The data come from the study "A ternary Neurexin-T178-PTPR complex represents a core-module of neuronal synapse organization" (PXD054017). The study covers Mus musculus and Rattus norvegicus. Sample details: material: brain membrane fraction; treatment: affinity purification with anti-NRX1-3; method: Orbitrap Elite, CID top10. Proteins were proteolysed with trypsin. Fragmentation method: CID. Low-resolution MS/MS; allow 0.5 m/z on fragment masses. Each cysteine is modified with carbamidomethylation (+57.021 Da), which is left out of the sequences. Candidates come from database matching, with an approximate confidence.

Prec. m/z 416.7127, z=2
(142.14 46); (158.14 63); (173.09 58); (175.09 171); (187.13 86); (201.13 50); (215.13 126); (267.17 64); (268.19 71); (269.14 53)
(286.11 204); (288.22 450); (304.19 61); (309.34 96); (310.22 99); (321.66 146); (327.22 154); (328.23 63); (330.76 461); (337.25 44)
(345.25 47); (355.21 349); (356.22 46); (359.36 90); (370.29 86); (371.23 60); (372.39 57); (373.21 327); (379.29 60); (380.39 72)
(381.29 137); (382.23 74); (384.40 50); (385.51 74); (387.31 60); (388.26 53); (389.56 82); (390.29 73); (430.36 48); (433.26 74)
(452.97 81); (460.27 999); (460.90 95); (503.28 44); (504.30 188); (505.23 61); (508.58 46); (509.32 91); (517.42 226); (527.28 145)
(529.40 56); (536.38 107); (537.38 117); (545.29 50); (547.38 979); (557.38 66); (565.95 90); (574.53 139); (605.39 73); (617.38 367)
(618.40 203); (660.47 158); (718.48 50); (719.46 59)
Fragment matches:
y1 +R 175.09
y2 +L 288.22
y4 +GD 460.27
y5 +S 547.38
y6 +L 660.47
y6^2 330.76
b2 +GD 173.09
b3 +L 286.11
b4 +S 373.21
b6 +GD 545.29
y1-NH3 158.14
b3-H2O 268.19
b4-H2O 355.21
b6-H2O 527.28
b4-H2O 13C 356.22
Best hit: GDLSGDLR
Assignment confidence: 99%
Also possible: nothing close
PTMs: none
Formula: C33H57N11O14
Theoretical neutral mass: 831.4086 Da
Precursor mass error: +2.6 ppm
Explained intensity: 50%
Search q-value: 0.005
Observed mass: 831.411 Da